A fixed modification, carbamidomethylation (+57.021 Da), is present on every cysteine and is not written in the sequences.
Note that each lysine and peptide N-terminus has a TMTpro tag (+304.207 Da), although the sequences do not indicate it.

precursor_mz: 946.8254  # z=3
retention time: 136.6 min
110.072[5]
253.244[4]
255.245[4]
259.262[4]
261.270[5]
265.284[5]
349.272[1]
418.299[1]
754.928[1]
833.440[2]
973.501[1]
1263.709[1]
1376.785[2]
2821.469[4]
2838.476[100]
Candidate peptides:
* IPQNHIQQICESILNSGENLAR, probability 60%
Annotated peaks:
| m/z | ion |
|---|---|
| 110.07 | immonium H |
| 418.30 | b1 |
| 833.44 | b11++ |
| 973.50 | y9 |
| 1263.71 | b8 |
| 1376.79 | b9 |
| 2838.48 | precursor |

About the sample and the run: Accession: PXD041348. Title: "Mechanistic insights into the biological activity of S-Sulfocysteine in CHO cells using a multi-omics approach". The biological material was derived from Cricetulus griseus. Recorded for this sample: run type: fraction series; strain: CHO-K1 GS; material: cells; extract: tryptic peptides, high pH reversed-phase fraction; fraction: fraction 3. Peptides were produced with trypsin as the protease. The instrument used was timsTOF Pro.